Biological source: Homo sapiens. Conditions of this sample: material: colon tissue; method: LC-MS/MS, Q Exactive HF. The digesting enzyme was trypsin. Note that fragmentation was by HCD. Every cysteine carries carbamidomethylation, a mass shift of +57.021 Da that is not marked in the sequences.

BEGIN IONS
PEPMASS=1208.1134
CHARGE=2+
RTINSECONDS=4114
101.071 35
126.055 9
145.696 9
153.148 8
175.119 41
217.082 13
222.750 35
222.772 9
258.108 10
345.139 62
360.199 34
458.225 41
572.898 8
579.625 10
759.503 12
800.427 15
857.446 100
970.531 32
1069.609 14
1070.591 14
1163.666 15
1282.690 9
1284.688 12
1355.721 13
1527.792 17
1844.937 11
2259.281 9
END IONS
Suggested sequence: SEQLLSTQGDASQVIGPLTEGQR as its M+1 isotope (prob. 0.90)
Formula: C100H168N30O39
Intensity explained: 74%
Source protein: Conserved oligomeric Golgi complex subunit 5 (COG5, Q9UP83)
Species: Homo sapiens
Neutral mass: 2414.212 Da (M+1 peak)
Explained peaks:
mz,ion
857.446,y(8)
345.139,b(3)
458.225,b(4)
175.119,y(1)
101.071,immonium Q
360.199,y(3)
970.531,y(9)
1527.792,y(15)
800.427,y(7)
1069.609,y(10)
217.082,b(2)
1355.721,y(13)
1284.688,y(12)
258.108,internal EQ